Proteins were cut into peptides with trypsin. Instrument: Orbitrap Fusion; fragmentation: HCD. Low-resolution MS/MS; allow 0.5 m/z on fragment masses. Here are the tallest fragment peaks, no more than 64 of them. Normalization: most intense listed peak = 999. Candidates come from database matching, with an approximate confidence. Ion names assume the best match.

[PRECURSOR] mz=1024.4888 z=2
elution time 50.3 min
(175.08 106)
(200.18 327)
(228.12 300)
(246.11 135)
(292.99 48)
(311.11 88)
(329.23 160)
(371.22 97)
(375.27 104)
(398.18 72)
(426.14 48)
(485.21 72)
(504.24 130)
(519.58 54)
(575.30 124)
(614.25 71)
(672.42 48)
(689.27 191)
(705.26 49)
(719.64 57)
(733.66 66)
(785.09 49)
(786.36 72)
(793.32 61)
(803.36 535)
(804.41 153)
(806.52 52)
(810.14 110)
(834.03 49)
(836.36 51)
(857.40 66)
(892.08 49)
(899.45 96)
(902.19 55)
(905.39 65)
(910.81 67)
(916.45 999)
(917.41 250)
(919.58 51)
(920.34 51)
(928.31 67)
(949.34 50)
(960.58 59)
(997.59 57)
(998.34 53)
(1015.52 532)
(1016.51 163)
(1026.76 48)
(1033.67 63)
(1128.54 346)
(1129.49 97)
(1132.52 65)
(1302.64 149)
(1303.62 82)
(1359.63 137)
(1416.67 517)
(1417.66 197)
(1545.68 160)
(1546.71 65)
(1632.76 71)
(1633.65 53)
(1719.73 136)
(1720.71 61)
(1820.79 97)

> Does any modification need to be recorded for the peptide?
Yes. Reportable: propionamide on C9.

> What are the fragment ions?
y1 +R: 175.08
y2 +A: 246.11
y3 +E: 375.27
y4 +E: 504.24
y5 +A: 575.30
y7 +NN: 803.36
y8 +L: 916.45
y10 +LV: 1128.54
y11 +C[Propionamide]: 1302.64
y13 +GG: 1416.67
y14 +E: 1545.68
y15 +S: 1632.76
y16 +S: 1719.73
y17 +T: 1820.79
y17++: 910.81
b2 +NI: 228.12
b3 +T: 329.23
b9: 920.34
b11 +LV: 1132.52
y7-NH3: 786.36
y8-NH3: 899.45
y9-H2O: 997.59
b3-H2O: 311.11
b4-H2O: 398.18
b5-H2O: 485.21
b6-H2O: 614.25
a2: 200.18
y6 or b7: 689.27
y12 or b13: 1359.63
y7 isotope: 804.41
y8 isotope: 917.41
y10 isotope: 1129.49
y11 isotope: 1303.62
y13 isotope: 1417.66
y14 isotope: 1546.71
y15 isotope: 1633.65
y16 isotope: 1720.71

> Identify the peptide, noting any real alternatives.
{"NITSSEGGC[Propionamide]LVLNNAEEAR": "90%"}

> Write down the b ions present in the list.
b2, b3, b9 and b11.

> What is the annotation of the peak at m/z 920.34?
m/z 920.34 is b9: the first 9 residues (NITSSEGGC), charge 1+.